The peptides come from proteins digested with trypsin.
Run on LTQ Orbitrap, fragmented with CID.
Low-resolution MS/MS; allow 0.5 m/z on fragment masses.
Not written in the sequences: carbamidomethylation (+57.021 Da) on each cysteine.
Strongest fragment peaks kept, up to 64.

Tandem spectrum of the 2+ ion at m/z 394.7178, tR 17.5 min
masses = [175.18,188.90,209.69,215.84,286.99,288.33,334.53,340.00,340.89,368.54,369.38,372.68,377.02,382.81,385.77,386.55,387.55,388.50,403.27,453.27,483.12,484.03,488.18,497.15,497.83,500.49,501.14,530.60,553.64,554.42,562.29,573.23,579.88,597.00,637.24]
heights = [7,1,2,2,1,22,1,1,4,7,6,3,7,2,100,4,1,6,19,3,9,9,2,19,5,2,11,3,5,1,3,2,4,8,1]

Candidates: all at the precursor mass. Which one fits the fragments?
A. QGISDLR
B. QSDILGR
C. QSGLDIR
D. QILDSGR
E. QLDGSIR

Answer: C
A count of matched b and y ions gives 5 for A, 4 for B, 8 for C, 1 for D and 3 for E.

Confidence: fairly high, 95%
Marked peaks:
y1: 175.18
y2: 288.33
precursor-H2O 2+: 385.77
y3: 403.27
b5-H2O: 483.12
b5: 501.14
y5: 573.23